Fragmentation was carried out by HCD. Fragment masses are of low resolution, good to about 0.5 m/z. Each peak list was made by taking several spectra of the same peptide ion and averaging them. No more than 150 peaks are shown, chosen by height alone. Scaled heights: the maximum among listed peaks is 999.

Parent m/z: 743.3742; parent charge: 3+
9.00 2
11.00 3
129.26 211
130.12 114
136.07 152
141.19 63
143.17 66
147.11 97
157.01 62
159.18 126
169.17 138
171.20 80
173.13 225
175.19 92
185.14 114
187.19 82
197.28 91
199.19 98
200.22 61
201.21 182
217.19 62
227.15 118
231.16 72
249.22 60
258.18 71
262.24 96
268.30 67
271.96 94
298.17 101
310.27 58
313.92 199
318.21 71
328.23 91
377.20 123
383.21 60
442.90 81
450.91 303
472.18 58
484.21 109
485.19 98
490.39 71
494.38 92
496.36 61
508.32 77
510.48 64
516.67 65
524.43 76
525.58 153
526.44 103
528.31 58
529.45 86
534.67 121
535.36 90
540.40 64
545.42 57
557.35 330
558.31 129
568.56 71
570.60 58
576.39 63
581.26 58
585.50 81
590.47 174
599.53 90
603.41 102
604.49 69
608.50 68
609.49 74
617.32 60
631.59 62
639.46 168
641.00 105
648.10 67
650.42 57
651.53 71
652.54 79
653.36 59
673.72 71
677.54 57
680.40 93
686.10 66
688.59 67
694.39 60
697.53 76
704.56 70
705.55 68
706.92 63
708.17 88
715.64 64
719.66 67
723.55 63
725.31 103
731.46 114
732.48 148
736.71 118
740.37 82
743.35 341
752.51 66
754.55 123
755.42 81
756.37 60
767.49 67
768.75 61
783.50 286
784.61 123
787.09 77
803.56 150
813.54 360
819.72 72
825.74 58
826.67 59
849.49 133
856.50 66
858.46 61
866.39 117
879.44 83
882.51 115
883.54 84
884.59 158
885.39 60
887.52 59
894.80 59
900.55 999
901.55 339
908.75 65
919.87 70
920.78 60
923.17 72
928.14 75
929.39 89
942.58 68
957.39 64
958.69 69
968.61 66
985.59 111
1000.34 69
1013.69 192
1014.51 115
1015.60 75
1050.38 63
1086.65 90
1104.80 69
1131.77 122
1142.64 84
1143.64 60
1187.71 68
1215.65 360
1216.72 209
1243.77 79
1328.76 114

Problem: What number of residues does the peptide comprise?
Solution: A total of 19 residues.

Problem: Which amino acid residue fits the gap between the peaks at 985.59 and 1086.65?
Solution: The gap is 101.06, which matches threonine (T), residue mass 101.05.

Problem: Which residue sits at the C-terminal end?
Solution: Lysine, symbol K.

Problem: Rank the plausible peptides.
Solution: RTPW[Oxidation]PETTTELPAELLDDK
Match confidence: 99%

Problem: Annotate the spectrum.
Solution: 129.26: a1; 147.11: y1; 258.18: b2; 262.24: y2; 377.20: y3; 442.90: b7²⁺; 450.91: y8²⁺; 490.39: y4; 540.40: b4-NH3; 557.35: b4; 558.31: b4 M+1; 599.53: b10-H2O²⁺; 603.41: y5; 608.50: b10²⁺; 723.55: y13²⁺; 732.48: y6; 783.50: b6; 784.61: b6 M+1; 803.56: y7; 813.54: b14²⁺; 884.59: b7; 900.55: y8; 901.55: y8 M+1; 985.59: b8; 1013.69: y9; 1014.51: y9 M+1; 1086.65: b9; 1142.64: y10; 1143.64: y10 M+1; 1215.65: b10; 1216.72: b10 M+1; 1243.77: y11; 1328.76: b11

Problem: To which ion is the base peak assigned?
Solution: The peak at m/z 900.55 belongs to y8, i.e. the last 8 residues (PAELLDDK), charge 1+.

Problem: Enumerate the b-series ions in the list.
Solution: b2, b4, b6, b7, b8, b9, b10, b11 and b14.

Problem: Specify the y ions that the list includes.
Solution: y1, y2, y3, y4, y5, y6, y7, y8, y9, y10, y11 and y13.